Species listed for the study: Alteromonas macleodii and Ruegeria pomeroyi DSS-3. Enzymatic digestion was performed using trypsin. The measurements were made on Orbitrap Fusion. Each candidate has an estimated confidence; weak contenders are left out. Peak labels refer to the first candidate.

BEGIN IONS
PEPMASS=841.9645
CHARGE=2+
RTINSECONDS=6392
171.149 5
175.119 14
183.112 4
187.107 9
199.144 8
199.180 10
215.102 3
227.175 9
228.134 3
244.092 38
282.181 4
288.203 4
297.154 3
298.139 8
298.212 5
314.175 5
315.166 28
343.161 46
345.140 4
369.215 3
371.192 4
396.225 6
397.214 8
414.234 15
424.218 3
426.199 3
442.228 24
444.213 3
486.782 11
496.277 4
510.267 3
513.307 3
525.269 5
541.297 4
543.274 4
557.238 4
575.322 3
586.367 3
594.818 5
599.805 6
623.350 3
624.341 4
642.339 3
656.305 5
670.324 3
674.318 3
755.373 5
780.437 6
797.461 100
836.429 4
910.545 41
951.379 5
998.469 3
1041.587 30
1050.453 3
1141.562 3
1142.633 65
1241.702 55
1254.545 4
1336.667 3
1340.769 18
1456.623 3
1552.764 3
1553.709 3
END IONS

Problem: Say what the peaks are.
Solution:
| m/z | ion |
|---|---|
| 171.149 | internal VV-CO |
| 175.119 | y1 |
| 187.107 | internal DV-CO |
| 199.144 | internal VV |
| 215.102 | internal DV |
| 244.092 | b3 |
| 288.203 | y2 |
| 315.166 | a4 |
| 343.161 | b4 |
| 414.234 | a5 |
| 424.218 | b5-H2O |
| 442.228 | b5 |
| 510.267 | internal PNGQI |
| 541.297 | b6 |
| 586.367 | y5 |
| 623.350 | internal PNGQIL |
| 642.339 | b7 |
| 755.373 | b8-H2O |
| 780.437 | y7-NH3 |
| 797.461 | y7 |
| 910.545 | y8 |
| 1041.587 | y9 |
| 1142.633 | y10 |
| 1241.702 | y11 |
| 1340.769 | y12 |

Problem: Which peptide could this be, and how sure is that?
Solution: GADVVVTMLPNGQILR (99%)
Further peaks fit a co-eluting peptide: LIAMGFVSEDDAMGAR (2+), giving b2 227.175, b3 298.212, y9 951.379, y10 1050.453, y12 1254.545, y14 1456.623